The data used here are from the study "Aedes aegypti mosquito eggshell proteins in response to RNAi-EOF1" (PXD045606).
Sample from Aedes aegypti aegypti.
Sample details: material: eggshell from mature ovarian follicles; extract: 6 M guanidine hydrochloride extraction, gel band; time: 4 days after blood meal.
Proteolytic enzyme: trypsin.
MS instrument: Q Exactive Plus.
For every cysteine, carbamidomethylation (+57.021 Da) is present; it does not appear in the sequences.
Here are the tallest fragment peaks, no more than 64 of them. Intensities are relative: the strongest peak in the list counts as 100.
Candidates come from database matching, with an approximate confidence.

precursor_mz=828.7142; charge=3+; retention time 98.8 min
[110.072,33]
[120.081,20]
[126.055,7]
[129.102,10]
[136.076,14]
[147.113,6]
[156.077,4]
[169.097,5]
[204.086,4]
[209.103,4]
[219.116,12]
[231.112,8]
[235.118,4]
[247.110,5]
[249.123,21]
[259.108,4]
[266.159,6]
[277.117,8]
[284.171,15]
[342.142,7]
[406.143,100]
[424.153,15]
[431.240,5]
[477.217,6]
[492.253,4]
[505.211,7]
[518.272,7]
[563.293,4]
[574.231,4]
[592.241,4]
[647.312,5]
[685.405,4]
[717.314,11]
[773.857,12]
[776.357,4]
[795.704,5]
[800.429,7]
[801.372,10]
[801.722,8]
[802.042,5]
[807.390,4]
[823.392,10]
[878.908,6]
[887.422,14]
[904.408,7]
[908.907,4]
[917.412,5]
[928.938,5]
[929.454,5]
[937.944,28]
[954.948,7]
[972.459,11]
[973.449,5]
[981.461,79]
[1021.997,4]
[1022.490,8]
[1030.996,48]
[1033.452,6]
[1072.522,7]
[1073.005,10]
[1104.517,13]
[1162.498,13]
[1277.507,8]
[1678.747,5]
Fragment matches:
immonium H	110.072
immonium F	120.081
y(1)-H2O	129.102
y(1)	147.113
internal M[Oxidation]V-CO	219.116
internal M[Oxidation]V	247.110
a(2)	249.123
b(2)-H2O	259.108
y(2)-H2O	266.159
b(2)	277.117
y(2)	284.171
b(3)-H2O	406.143
b(3)	424.153
y(3)	431.240
b(4)-H2O	505.211
y(4)	518.272
b(5)-H2O	592.241
y(5)	647.312
y(12)^2	717.314
y(13)^2	773.857
y(6)	776.357
y(14)^2	823.392
y(15)-NH3^2	878.908
y(15)^2	887.422
y(8)	904.408
y(16)-H2O^2	928.938
y(16)^2	937.944
y(17)-H2O^2	972.459
y(17)^2	981.461
y(18)-H2O^2	1021.997
y(18)-NH3^2	1022.490
y(18)^2	1030.996
y(9)	1033.452
y(19)^2	1104.517
y(10)	1162.498
Hits:
  EFM[Oxidation]VSTQVLRDEEGAEESFHK	high, 99%
PTMs: oxidation on M3
Chemical formula: C106H162N28O39S
Mass error: -2.7 ppm
Share of listed intensity explained: 77%
Observed mass: 2483.121 Da